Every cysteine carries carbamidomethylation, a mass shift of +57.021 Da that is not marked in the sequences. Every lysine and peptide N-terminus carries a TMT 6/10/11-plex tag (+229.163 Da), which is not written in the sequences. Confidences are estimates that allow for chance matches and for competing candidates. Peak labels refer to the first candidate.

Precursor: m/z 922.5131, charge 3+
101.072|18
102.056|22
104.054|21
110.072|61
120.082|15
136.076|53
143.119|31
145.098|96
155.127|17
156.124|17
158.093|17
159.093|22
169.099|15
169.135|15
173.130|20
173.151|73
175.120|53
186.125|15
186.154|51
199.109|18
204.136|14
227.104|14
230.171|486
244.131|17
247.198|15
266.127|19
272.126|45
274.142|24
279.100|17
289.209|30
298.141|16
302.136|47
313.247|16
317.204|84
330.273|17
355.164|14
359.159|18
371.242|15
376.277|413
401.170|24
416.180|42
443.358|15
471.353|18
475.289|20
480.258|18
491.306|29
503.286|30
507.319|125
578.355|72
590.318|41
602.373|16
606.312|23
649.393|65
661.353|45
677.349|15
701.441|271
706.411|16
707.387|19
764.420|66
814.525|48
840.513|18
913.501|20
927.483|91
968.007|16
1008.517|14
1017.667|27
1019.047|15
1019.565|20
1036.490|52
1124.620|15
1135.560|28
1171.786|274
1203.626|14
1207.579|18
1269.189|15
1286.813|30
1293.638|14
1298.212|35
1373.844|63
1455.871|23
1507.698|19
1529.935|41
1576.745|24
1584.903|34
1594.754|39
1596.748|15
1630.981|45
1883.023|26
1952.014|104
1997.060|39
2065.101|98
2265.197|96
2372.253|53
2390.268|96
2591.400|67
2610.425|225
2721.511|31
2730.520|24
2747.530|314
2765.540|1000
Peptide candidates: no peptide assigned

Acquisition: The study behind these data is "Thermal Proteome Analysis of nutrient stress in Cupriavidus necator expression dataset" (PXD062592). The analysed material came from Cupriavidus necator H16. The sample: strain: H16; material: cells. Protease used: trypsin. Instrument of acquisition: Q Exactive. Note that fragments of known charge are reported as if singly charged.